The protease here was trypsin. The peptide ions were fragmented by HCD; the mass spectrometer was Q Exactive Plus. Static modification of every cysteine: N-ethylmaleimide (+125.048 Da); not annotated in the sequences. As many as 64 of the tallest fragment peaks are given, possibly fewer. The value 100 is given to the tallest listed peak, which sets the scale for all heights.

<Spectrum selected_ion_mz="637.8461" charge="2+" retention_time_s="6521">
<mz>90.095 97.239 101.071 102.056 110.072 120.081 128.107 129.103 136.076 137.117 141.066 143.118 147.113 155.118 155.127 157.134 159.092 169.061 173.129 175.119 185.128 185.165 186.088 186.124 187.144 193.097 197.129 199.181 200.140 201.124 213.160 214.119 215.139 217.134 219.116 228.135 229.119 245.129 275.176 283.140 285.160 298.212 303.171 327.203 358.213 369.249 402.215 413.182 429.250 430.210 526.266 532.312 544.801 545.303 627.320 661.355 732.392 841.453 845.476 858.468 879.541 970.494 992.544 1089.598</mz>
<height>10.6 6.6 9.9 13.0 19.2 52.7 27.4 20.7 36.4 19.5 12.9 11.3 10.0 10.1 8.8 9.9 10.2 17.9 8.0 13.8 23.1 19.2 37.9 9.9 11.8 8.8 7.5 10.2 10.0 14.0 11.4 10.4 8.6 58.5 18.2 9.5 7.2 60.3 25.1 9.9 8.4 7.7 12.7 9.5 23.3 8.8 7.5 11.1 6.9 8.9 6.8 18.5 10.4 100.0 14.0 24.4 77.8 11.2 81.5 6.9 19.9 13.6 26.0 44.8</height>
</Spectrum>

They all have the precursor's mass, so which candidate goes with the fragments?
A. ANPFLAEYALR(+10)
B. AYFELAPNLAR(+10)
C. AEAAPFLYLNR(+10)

The answer is A. The b and y ion matches total 13 for A, 2 for B and 1 for C.

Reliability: 0.99
Peak identities:
ion	m/z
y1	185.128
y2	298.212
y3	369.249
y4	532.312
y5	661.355
y6	732.392
y7	845.476
y8	992.544
y9	1089.598
y9++	545.303
b2	186.088
b3	283.140
b4	430.210
b2-NH3	169.061
b4-NH3	413.182
b5-NH3	526.266
a4	402.215
internal PF-CO	217.134
internal PF	245.129
internal PFL	358.213
internal PFLA	429.250
imm E	102.056
imm F	120.081
imm Y	136.076